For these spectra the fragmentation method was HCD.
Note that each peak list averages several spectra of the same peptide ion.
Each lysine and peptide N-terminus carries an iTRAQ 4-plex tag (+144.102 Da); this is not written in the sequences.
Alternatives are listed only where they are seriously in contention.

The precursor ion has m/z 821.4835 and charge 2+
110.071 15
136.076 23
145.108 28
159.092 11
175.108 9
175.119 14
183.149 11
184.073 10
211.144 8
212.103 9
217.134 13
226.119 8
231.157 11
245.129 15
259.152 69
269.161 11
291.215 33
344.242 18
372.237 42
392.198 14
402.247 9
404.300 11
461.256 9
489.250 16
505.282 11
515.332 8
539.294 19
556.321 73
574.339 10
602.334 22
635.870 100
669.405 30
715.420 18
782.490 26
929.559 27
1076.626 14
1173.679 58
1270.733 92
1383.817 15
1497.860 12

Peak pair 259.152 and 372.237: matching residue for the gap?
The difference is 113.085, which corresponds to leucine or isoleucine (L/I), residue mass 113.084.

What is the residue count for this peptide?
Length: 13 residues.

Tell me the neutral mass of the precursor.
Evaluating 2 × (m/z − 1.00728) gives 1640.952 Da.

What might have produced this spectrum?
NLPPFFIIPGNIR, confident

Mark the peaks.
y11++: 635.870
y11+: 1270.733
y5+: 556.321
b1+: 259.152
y10+: 1173.679
b2+: 372.237
y6+: 669.405
cleaved tag: 145.108
y8+: 929.559
y7+: 782.490
int. PPFFI: 602.334
y5-NH3+: 539.294
a2+: 344.242
int. PPFFII: 715.420
int. PPFF: 489.250
int. PF: 245.129
y12+: 1383.817
y1+: 175.119
y9+: 1076.626
int. PFF: 392.198
int. PF-CO: 217.134
int. LP-CO: 183.149
a1+: 231.157
int. PFFI: 505.282
y3+: 402.247
int. LP: 211.144

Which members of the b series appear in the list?
b1 and b2.